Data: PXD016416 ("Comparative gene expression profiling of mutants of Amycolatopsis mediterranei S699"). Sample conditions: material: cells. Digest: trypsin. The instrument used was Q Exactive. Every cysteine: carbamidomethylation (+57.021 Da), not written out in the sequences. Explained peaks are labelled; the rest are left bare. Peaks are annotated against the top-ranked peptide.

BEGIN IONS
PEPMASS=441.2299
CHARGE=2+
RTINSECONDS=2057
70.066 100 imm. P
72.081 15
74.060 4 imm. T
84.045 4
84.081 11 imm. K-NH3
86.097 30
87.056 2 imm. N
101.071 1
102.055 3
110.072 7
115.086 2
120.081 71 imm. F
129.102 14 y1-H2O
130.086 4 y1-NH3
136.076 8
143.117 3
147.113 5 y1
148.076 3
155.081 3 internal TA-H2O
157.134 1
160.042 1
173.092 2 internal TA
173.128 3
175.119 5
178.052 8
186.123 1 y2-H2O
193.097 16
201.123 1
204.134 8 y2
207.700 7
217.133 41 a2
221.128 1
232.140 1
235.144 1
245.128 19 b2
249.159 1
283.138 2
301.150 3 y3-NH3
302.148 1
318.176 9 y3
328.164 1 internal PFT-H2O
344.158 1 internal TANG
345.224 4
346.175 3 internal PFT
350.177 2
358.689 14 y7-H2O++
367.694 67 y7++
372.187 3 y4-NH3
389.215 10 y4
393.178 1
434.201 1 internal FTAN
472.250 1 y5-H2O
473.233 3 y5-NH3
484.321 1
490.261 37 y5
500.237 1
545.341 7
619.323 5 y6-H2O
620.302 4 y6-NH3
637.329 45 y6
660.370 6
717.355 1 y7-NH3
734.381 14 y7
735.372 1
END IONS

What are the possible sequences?
FPFTANGK (0.99)